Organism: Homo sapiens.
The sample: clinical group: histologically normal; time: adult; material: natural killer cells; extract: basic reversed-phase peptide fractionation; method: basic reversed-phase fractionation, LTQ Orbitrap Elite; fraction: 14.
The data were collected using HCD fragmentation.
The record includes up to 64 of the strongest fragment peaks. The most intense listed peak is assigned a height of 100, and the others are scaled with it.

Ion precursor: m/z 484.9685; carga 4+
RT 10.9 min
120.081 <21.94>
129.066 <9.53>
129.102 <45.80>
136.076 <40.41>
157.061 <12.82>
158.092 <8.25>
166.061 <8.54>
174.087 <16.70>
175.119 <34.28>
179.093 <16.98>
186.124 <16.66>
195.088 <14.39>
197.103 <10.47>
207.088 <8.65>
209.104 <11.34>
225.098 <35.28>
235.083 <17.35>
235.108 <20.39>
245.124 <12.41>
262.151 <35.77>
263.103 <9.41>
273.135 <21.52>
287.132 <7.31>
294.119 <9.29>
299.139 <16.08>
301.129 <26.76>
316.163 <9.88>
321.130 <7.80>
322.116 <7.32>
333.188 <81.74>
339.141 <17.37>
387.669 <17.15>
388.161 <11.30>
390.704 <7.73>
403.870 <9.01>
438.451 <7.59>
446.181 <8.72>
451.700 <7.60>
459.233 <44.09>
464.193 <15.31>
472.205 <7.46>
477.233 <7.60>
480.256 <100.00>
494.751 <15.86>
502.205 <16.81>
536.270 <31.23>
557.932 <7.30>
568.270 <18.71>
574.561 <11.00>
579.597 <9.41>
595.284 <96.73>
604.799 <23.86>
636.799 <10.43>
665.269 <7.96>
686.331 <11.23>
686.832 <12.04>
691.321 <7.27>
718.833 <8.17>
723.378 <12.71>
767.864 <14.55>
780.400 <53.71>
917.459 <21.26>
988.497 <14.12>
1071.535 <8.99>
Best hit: NSHYYHM(+15.99)AHGKDFASR
Match probability: 0.99
Lower-ranked matches: none found
PTMs: oxidation on M7
Formula: C84H117N27O25S
Error: +0.7 ppm
Share of listed intensity explained: 77%
Backbone bonds with an ion: 13 of 15
Protein match: Dihydrolipoyl dehydrogenase, mitochondrial (DLD, P09622)
Position in protein: 94-109
Fragment matches: y1 = 175.119, y2 = 262.151, y3 = 333.188, y4 = 480.256, y5 = 595.284, y6 = 723.378, y7 = 780.400, y7^2+ = 390.704, y8 = 917.459, y8^2+ = 459.233, y9 = 988.497, y9^2+ = 494.751, y10^2+ = 568.270, y11^2+ = 636.799, b3 = 339.141, b4 = 502.205, b5 = 665.269, y1-17 = 158.092, y2-17 = 245.124, y3-17 = 316.163, y10-64 = 1071.535, y10-64^2+ = 536.270, y11-64^2+ = 604.799, b3-18 = 321.130, b3-17 = 322.116, a2 = 174.087, internal-GK = 186.124, internal-HG = 195.088, internal-SH-28 = 197.103, internal-SH-18 = 207.088, internal-AH = 209.104, internal-SH = 225.098, internal-DF-28 = 235.108, internal-DF = 263.103, internal-HY-28 = 273.135, internal-HY = 301.129, internal-SHY = 388.161, internal-HYY = 464.193, immonium F = 120.081, immonium Y = 136.076